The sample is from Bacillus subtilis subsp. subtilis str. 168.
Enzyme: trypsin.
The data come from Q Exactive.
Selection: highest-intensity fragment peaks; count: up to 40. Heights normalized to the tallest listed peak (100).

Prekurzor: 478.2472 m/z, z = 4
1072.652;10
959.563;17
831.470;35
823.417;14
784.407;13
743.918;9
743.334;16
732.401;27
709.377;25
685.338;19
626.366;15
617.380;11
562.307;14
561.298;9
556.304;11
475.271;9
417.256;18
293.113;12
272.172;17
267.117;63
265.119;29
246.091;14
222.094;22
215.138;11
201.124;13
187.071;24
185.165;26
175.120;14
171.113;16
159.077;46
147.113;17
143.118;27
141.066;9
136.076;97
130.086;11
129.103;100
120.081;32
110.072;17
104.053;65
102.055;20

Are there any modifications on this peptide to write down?
No, nothing to report.

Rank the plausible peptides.
MYEGLEDLKVDTVNRK
Match probability: 0.99

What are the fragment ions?
y1 at 147.113, y3 at 417.256, y5 at 617.380, y6 at 732.401, y7 at 831.470, y8 at 959.563, y9 at 1072.652, y13 2+ at 743.918, y1-H2O at 129.103, y1-NH3 at 130.086, a2 at 267.117, imm. E at 102.055, imm. M at 104.053, imm. Y at 136.076

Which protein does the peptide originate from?
Uncharacterized HTH-type transcriptional regulator YcbG (ycbG, P42239), residues 1 to 16.

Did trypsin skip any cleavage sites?
Cleavage was missed after K9 and R15, for a total of 2.

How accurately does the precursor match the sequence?
Calculation gives m/z 478.2477, hence an error of -1.0 ppm.